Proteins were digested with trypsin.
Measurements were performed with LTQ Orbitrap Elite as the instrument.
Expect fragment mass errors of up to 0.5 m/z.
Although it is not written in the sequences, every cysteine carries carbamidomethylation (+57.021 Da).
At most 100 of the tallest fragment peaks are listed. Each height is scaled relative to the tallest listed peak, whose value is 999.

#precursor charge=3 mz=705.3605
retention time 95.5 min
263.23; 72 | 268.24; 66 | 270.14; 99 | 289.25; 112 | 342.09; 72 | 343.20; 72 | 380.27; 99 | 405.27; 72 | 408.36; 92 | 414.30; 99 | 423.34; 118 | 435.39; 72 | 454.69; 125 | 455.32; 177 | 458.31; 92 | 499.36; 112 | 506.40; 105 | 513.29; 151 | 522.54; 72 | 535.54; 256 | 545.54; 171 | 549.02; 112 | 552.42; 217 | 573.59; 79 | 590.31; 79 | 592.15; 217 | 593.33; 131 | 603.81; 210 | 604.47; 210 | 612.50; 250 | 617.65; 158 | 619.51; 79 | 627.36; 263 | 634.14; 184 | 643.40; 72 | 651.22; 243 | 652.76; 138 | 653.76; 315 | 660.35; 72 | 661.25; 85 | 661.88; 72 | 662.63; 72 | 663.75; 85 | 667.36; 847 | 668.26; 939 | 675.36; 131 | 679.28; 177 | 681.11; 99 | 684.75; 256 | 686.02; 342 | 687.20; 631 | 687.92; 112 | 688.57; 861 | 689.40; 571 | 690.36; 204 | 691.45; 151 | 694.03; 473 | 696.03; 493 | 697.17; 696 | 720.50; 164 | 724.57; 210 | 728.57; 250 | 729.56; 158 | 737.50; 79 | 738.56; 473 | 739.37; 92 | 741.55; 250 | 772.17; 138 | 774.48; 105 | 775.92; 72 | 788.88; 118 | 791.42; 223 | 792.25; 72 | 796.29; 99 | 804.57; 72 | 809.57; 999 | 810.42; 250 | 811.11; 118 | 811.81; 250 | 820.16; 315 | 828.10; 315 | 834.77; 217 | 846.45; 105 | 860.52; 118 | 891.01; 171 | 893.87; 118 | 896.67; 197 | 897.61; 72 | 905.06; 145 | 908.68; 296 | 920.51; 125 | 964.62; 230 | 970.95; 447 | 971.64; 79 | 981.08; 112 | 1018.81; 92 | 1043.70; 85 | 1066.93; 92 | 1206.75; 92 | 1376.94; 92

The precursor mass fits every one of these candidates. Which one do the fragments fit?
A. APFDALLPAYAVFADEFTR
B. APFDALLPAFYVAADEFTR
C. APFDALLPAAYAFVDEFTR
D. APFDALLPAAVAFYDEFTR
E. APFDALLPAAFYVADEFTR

Answer: B
Matching the b and y ions to the spectrum gives 8 for A, 14 for B, 6 for C, 7 for D and 8 for E.

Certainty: 0.99
Marked peaks:
423.34: y3
522.54: b10 2+
552.42: y4
653.76: b12 2+
667.36: y5
694.03: y12 2+
720.50: y6-H2O
724.57: b14 2+
728.57: b7
738.56: y6
739.37: y6 isotope
809.57: y7
810.42: y7 isotope
896.67: b9
897.61: b9 isotope
908.68: y8
970.95: b18 2+
1043.70: b10
1206.75: b11
1376.94: b13